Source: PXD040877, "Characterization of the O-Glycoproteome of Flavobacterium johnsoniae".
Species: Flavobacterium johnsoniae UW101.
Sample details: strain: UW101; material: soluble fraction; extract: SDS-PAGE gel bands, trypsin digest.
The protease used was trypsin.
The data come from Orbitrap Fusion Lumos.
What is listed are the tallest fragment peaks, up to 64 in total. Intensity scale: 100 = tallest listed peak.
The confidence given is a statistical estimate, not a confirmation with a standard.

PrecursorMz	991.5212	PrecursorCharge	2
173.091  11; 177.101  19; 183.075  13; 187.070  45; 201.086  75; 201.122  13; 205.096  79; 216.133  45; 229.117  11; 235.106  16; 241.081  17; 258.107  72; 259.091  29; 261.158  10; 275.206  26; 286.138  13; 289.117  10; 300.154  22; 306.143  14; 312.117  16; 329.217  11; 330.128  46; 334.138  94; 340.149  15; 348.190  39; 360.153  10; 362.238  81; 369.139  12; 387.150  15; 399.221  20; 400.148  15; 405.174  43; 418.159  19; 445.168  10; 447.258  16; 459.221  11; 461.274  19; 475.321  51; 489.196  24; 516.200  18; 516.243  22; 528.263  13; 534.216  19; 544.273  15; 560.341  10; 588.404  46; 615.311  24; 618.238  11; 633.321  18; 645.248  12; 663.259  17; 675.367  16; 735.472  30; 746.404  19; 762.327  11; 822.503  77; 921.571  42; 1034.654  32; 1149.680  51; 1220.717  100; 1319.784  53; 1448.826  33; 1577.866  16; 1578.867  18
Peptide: FGEAEEVADLVSFLISKK (confidence 0.99)
Calculated mass: 1981.0408 Da
Matched intensity: 84%
Backbone bonds with an ion: 15 of 17
Source protein: Short-chain dehydrogenase/reductase SDR (Fjoh_1107, A5FKY1)
Location: 209-226
Species: Flavobacterium johnsoniae
Neutral mass: 1981.028 Da
Ion assignments: int(EA-28) 173.091; a2 177.101; int(EA-18) 183.075; int(GE) 187.070; int(EA) 201.086; int(IS) 201.122; b2 205.096; int(SK) 216.133; int(EV) 229.117; int(SF) 235.106; int(EE-18) 241.081; int(GEA) 258.107; int(EE) 259.091; int(FL) 261.158; y2 275.206; int(VAD) 286.138; int(EVA) 300.154; a3 306.143; int(EAE-18) 312.117; int(ISK) 329.217; int(EAE) 330.128; b3 334.138; int(SFL) 348.190; y3 362.238; int(GEAE) 387.150; int(VADL) 399.221; b4 405.174; int(LVSF) 447.258; int(SFLI) 461.274; y4 475.321; b5 534.216; y5 588.404; b6-18 645.248; b6 663.259; y6 735.472; b7 762.327; y7 822.503; y8 921.571; y9 1034.654; y10 1149.680; y11 1220.717; y12 1319.784; y13 1448.826; y14 1577.866; y14 iso1 1578.867